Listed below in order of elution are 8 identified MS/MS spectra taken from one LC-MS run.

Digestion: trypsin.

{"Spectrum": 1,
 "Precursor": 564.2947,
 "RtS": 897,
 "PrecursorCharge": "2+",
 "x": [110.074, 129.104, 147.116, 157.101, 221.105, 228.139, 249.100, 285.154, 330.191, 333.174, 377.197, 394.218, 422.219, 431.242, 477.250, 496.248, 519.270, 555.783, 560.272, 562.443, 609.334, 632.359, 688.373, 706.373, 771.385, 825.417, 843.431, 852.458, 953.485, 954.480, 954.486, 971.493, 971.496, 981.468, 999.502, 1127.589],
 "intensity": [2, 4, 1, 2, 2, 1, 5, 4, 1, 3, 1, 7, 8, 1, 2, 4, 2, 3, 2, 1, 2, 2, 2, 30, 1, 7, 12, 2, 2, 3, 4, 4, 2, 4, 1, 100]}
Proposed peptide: GVQHPLYGEK
Confidence: confident, 99%
Fragment ions:
1127.589,parent
706.373,y(6)
843.431,y(7)
422.219,b(4)
394.218,a(4)
825.417,y(7)-18
129.104,a(2)
285.154,b(3)
496.248,y(4)
981.468,b(9)
333.174,y(3)
954.480,y(8)-17
555.783,parent-17(2+)
477.250,y(8)-18(2+)
609.334,y(5)
971.496,y(8)
110.074,Imm-H
560.272,PLYGE internal
688.373,y(6)-18
157.101,b(2)
953.485,y(8)-18
632.359,b(6)
519.270,b(5)
852.458,b(8)
147.116,y(1)
228.139,VQ internal

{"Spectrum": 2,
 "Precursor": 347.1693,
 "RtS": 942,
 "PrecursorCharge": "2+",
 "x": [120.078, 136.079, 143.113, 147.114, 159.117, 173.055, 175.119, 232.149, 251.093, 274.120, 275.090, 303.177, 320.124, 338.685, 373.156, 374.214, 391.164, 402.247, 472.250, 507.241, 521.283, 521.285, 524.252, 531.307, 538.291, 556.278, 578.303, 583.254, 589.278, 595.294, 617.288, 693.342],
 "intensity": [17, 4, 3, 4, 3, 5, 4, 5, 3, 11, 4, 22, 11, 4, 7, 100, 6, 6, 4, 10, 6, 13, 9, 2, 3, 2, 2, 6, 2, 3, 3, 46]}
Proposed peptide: DGFAAGR
Confidence: confident, 99%
Fragment ions:
374.214,y(4)
303.177,y(3)
320.124,b(3)
521.283,y(5)
391.164,b(4)
173.055,b(2)
175.119,y(1)
578.303,y(6)

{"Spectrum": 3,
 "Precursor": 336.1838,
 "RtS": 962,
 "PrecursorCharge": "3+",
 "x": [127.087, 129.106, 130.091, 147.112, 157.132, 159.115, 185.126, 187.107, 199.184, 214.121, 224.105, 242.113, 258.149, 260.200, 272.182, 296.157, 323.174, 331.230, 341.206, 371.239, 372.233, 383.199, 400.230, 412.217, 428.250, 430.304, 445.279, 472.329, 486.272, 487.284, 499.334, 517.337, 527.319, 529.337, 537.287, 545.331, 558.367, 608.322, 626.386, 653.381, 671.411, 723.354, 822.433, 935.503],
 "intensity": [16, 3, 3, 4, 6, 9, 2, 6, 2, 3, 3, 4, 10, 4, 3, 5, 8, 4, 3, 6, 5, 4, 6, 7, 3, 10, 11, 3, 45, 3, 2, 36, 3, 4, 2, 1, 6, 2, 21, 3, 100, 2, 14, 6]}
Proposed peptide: ALVDAHGPAR
Confidence: probable, 90%
Fragment ions:
822.433,y(8)
157.132,a(2)
400.230,y(4)
935.503,y(9)
296.157,y(6)-17(2+)
383.199,y(4)-17
723.354,y(7)
185.126,b(2)
608.322,y(6)
537.287,y(5)

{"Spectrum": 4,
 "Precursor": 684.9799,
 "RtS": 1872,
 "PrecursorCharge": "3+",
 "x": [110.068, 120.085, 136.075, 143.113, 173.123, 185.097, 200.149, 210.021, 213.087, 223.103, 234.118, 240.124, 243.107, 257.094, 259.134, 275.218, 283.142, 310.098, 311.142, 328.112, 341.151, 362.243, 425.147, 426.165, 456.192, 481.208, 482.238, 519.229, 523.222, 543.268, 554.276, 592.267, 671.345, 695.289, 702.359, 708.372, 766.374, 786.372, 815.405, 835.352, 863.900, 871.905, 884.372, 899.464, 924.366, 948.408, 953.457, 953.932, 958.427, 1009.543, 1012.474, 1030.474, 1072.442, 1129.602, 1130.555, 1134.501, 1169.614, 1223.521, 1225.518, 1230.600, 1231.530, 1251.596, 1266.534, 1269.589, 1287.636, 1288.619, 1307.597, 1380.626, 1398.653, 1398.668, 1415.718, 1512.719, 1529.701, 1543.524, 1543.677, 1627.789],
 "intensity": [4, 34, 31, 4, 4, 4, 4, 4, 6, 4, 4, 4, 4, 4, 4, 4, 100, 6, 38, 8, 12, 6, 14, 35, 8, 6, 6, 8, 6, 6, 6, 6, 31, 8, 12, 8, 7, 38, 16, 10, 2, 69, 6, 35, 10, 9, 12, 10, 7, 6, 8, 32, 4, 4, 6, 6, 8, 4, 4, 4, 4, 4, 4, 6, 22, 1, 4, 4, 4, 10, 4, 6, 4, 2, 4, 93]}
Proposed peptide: FYDPDQGTVMIDGHDSKK
Confidence: confident, 99%
Fragment ions:
283.142,a(2)
1627.789,y(15)
871.905,y(16)(2+)
311.142,b(2)
786.372,y(7)
899.464,y(8)
426.165,b(3)
120.085,a(1)
1030.474,y(9)
671.345,y(6)
136.075,Imm-Y
1287.636,y(12)
425.147,DGHD internal
341.151,PDQ internal
953.457,y(17)(2+)
1398.668,y(13)-17
953.932,b(17)(2+)
924.366,b(8)
708.372,y(13)(2+)
328.112,DPD internal
1012.474,y(9)-18
213.087,DP internal
543.268,y(15)(3+)
1269.589,y(12)-18
1512.719,y(14)-18
362.243,y(3)
523.222,b(4)
1230.600,y(11)
185.097,DP-28 internal
275.218,y(2)
1415.718,y(13)
1129.602,y(10)
1288.619,y(12) iso1

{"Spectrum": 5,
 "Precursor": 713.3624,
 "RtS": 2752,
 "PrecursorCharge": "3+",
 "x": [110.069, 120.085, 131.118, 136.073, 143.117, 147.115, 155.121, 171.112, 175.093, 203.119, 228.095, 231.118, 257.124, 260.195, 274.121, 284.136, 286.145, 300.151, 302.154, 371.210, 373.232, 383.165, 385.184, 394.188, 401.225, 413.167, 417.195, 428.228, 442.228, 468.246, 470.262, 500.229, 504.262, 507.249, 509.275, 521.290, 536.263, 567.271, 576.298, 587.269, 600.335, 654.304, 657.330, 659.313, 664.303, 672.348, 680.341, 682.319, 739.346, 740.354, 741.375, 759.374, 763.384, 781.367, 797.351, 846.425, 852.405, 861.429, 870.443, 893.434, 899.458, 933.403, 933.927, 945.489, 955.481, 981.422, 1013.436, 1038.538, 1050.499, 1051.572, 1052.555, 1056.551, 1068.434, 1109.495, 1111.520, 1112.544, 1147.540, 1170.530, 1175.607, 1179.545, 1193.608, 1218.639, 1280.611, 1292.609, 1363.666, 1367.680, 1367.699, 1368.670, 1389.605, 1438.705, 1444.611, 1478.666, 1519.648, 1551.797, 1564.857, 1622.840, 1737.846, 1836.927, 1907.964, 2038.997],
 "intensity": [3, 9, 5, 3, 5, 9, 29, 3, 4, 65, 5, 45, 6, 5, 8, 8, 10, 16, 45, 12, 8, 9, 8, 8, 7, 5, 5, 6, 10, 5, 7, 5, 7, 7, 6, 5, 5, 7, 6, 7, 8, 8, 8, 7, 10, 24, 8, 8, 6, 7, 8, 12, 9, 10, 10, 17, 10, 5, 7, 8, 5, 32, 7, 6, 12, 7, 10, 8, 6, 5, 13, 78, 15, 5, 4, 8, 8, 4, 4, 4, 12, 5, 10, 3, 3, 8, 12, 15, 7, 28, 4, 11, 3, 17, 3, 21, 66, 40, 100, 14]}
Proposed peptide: VMAVDALASSHPLSSPADEIK
Confidence: confident, 99%
Fragment ions:
1907.964,y(19)
1056.551,y(10)
1737.846,y(17)
203.119,a(2)
231.118,b(2)
302.154,b(3)
1836.927,y(18)
1438.705,y(14)
672.348,y(6)
1622.840,y(16)
1551.797,y(15)
846.425,y(8)
300.151,DAL internal
2038.997,y(20)
759.374,y(7)
1193.608,y(11)
1280.611,y(12)
147.115,y(1)
383.165,ASSH internal
1038.538,y(10)-18
680.341,y(20)(3+)
1367.680,y(13)
284.136,b(3)-18
741.375,y(7)-18
401.225,b(4)
504.262,y(4)
587.269,b(6)
945.489,b(10)
413.167,PADE internal
143.117,AV-28 internal
260.195,y(2)
1175.607,y(11)-18
1179.545,b(12)
110.069,Imm-H
171.112,AV internal
1292.609,b(13)

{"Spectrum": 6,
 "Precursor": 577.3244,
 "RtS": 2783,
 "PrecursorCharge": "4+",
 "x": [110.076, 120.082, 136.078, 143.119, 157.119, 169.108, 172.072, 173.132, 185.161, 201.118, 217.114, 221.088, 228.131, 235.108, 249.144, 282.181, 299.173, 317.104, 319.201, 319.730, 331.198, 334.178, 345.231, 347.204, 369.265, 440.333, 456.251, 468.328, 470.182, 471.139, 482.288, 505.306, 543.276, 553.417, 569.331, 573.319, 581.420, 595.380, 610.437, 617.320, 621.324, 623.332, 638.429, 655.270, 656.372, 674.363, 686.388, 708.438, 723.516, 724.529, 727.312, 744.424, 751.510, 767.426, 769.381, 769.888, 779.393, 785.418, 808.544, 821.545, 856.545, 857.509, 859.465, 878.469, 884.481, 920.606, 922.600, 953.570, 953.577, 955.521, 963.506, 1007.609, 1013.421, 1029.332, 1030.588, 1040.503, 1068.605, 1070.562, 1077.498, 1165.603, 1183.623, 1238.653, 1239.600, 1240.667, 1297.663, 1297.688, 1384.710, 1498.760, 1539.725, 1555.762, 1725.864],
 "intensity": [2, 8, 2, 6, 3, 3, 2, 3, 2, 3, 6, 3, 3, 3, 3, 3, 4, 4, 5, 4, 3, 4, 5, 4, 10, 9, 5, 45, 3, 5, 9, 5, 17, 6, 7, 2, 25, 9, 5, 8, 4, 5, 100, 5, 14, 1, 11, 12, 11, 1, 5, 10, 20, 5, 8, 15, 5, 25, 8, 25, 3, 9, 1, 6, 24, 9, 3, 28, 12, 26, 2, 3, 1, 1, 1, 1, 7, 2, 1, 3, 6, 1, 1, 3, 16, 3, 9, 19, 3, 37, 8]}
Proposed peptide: RVIVIGIGNSGGDLAVEISHTAK
Confidence: confident, 99%
Fragment ions:
638.429,b(6)
468.328,b(4)
1555.762,y(16)
955.521,y(9)
581.420,b(5)
785.418,y(7)
884.481,y(8)
751.510,b(7)
1498.760,y(15)
543.276,y(5)
1297.663,y(13)
769.888,y(16)-17(2+)
656.372,y(6)
723.516,a(7)
369.265,b(3)
1384.710,y(14)
440.333,a(4)
808.544,b(8)
1725.864,y(18)
120.082,b(2)-17(2+)
769.381,y(16)-18(2+)
1068.605,y(10)
1183.623,y(11)
553.417,a(5)
610.437,a(6)
456.251,y(4)
767.426,y(7)-18
505.306,b(10)(2+)
319.201,y(3)
317.104,SGGD internal
319.730,b(6)(2+)
201.118,y(2)-17
228.131,GIG internal
1240.667,y(12)
922.600,b(9)
1165.603,y(11)-18
172.072,GN internal
1238.653,b(13)
724.529,a(7) iso1

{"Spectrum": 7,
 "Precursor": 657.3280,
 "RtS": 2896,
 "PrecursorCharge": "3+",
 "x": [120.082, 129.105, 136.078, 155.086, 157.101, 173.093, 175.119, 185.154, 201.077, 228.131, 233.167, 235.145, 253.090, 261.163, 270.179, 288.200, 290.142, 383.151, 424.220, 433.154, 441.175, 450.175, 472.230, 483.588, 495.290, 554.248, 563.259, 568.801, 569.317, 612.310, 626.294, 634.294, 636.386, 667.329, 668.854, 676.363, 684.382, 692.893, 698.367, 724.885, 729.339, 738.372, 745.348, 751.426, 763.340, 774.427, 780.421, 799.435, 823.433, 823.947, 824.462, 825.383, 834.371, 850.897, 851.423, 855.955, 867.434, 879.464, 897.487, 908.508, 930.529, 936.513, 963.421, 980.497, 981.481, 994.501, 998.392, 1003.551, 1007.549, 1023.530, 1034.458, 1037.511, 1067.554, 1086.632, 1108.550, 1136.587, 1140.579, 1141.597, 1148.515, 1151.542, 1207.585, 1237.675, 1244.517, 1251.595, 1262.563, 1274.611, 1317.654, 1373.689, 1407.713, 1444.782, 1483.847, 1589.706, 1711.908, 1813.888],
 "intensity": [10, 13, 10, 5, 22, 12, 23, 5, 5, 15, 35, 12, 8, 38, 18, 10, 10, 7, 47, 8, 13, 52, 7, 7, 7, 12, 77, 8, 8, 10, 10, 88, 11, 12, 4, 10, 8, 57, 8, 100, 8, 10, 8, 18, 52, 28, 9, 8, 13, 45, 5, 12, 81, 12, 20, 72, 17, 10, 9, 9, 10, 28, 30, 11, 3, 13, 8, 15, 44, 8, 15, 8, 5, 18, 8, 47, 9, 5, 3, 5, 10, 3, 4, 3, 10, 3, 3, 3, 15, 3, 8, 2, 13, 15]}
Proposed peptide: GVLLSTHDLAEAEALC(+57.02)DR
Confidence: probable, 90%
Fragment ions:
634.294,y(5)
834.371,y(7)
563.259,y(4)
450.175,y(3)
763.340,y(6)
1136.587,b(11)
1007.549,b(10)
963.421,y(8)
936.513,b(9)
175.119,y(1)
157.101,b(2)
270.179,b(3)
1034.458,y(9)
1407.713,b(14)
1813.888,y(16)
441.175,STHD internal
129.105,a(2)
823.433,b(8)
850.897,y(15)(2+)
290.142,y(2)
1262.563,y(11)
908.508,a(9)
568.801,b(11)(2+)
253.090,HD internal
433.154,y(3)-17

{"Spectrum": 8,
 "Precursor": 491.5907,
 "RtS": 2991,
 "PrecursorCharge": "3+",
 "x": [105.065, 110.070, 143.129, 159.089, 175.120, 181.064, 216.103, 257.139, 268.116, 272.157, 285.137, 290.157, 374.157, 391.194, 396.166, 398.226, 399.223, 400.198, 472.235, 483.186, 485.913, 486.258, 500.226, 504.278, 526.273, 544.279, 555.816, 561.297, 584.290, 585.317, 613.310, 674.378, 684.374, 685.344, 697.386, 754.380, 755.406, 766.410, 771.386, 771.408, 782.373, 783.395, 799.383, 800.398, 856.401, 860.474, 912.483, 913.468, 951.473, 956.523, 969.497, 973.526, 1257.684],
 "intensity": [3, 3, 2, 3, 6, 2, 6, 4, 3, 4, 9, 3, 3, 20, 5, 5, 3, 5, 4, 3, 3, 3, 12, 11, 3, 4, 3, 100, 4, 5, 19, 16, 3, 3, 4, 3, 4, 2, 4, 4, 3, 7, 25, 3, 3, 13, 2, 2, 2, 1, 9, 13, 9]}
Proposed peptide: SQFHIWIGLTDR
Confidence: confident, 99%
Fragment ions:
561.297,y(5)
799.383,b(6)
391.194,y(3)
613.310,b(5)
674.378,y(6)
860.474,y(7)
973.526,y(8)
500.226,b(4)
504.278,y(4)
969.497,b(8)
285.137,FH internal
1257.684,y(10)
175.120,y(1)
216.103,b(2)
585.317,a(5)
400.198,b(6)(2+)
257.139,FH-28 internal
544.279,y(5)-17
771.386,a(6)
472.235,a(4)
272.157,y(5)-18(2+)
486.258,y(4)-18
782.373,b(6)-17
526.273,QFHI internal
800.398,b(6) iso1
290.157,y(2)
374.157,y(3)-17
483.186,b(4)-17
485.913,parent-17(3+)
555.816,y(9)(2+)
684.374,y(11)-18(2+)
110.070,Imm-H
912.483,b(7)
951.473,b(8)-18
956.523,y(8)-17